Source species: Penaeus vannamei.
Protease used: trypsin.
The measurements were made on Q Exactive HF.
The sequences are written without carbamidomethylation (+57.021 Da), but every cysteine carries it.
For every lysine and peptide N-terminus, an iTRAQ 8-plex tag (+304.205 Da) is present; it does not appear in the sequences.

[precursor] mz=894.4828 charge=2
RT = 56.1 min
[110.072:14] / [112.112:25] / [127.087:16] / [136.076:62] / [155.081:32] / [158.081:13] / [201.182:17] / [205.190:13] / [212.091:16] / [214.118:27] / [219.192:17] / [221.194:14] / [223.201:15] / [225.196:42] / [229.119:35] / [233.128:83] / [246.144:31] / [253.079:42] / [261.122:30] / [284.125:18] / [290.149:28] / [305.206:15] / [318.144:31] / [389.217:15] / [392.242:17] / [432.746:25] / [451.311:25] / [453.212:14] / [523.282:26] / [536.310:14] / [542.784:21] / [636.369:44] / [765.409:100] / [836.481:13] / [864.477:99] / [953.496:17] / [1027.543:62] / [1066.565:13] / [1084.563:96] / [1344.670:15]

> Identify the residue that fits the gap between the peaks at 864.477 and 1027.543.
The gap amounts to 163.066; the matching residue is tyrosine (Y) at residue mass 163.063.

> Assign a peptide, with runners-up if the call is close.
SMIEVYGPYVVNL 99%

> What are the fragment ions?
127.087 = internal GP-CO, 136.076 = immonium Y, 155.081 = internal GP, 214.118 = internal VN, 229.119 = y2-NH3, 233.128 = internal PY-CO, 246.144 = y2, 261.122 = internal PY, 318.144 = internal YGP, 392.242 = b1, 523.282 = b2, 636.369 = b3, 765.409 = b4, 836.481 = a5, 864.477 = b5, 1027.543 = b6, 1066.565 = b7-H2O, 1084.563 = b7, 1344.670 = b9

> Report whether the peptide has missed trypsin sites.
None were missed.

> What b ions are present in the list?
b1, b2, b3, b4, b5, b6, b7 and b9.

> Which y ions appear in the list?
y2.

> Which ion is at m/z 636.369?
m/z: 636.369 | Ion: b3 | Description: the first 3 residues (SMI), charge 1+